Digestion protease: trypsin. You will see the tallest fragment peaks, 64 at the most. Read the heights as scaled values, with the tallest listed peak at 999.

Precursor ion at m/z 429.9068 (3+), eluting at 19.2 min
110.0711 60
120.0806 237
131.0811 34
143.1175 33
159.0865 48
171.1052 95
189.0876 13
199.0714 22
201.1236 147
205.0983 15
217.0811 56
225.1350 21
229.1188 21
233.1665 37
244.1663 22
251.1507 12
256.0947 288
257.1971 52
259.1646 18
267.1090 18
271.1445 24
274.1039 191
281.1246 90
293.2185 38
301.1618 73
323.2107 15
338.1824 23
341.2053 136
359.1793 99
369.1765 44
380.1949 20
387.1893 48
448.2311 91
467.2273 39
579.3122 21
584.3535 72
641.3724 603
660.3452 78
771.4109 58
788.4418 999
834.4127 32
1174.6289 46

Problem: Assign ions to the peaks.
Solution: 120.0806 imm(F) | 143.1175 a(2)+ | 189.0876 internal TD-CO | 199.0714 internal TD-H2O | 201.1236 internal DI-CO | 205.0983 internal FG | 217.0811 internal TD | 229.1188 internal DI | 244.1663 y(2)+ | 256.0947 internal GTD-H2O | 274.1039 internal GTD | 301.1618 internal GSR | 323.2107 y(3)-H2O+ | 369.1765 b(4)-H2O+ | 387.1893 b(4)+ | 448.2311 internal FGSR | 584.3535 y(5)+ | 641.3724 y(6)+ | 771.4109 y(7)-NH3+ | 788.4418 y(7)+ | 1174.6289 y(11)+

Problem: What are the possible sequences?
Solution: IGTDIFGSRPPK, 99%

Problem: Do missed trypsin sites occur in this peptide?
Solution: No missed sites.

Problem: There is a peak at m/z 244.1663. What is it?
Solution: m/z 244.1663 represents y(2)+, namely the last 2 residues (PK), charge 1+.

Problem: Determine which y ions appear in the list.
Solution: y2, y5, y6, y7 and y11.